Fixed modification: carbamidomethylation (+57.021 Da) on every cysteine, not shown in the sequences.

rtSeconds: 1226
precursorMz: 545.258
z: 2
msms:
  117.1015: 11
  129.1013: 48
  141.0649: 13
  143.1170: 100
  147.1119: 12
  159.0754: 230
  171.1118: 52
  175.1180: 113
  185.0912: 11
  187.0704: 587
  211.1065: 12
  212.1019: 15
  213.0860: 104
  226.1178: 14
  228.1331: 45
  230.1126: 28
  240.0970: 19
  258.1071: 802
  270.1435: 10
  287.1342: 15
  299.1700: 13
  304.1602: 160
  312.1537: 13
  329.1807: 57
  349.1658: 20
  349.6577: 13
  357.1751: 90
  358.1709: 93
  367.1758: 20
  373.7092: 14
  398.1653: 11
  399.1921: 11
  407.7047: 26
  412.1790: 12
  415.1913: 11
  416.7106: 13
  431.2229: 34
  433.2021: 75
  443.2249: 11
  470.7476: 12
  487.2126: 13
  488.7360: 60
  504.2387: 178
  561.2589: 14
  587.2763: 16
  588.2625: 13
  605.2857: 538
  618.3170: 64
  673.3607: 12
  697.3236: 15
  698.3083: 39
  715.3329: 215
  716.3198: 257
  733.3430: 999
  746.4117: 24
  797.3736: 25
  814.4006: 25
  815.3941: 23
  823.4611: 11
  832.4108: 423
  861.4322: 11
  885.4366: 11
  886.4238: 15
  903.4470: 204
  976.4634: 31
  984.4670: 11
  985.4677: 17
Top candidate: DAAVQTAEER, 99%
Modified residues: none; Intensity explained: 88%; Protein: Uncharacterized protein (Fjoh_3305, A5FEP7); Neutral mass: 1088.501 Da
Fragment ions: 143.1170 -> internal-AV-CO | 159.0754 -> a2 | 171.1118 -> internal-AV | 175.1180 -> y1 | 187.0704 -> b2 | 228.1331 -> internal-VQ | 230.1126 -> a3 | 240.0970 -> b3-H2O | 258.1071 -> b3 | 287.1342 -> y2-NH3 | 299.1700 -> internal-AVQ | 304.1602 -> y2 | 329.1807 -> a4 | 357.1751 -> b4 | 358.1709 -> y6-H2O++ | 367.1758 -> y6++ | 407.7047 -> y7-H2O++ | 415.1913 -> y3-H2O | 416.7106 -> y7++ | 433.2021 -> y3 | 443.2249 -> y8-H2O++ | 487.2126 -> y4-NH3 | 504.2387 -> y4 | 587.2763 -> y5-H2O | 588.2625 -> y5-NH3 | 605.2857 -> y5 | 715.3329 -> y6-H2O | 716.3198 -> y6-NH3 | 733.3430 -> y6 | 814.4006 -> y7-H2O | 832.4108 -> y7 | 885.4366 -> y8-H2O | 886.4238 -> y8-NH3 | 903.4470 -> y8

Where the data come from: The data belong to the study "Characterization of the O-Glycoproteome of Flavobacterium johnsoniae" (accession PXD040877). Species of origin: Flavobacterium johnsoniae UW101. Experimental condition: strain: UW101; material: soluble fraction; extract: SDS-PAGE gel bands, trypsin digest. The peptides result from digestion with trypsin. Mass spectrometer: Orbitrap Fusion Lumos.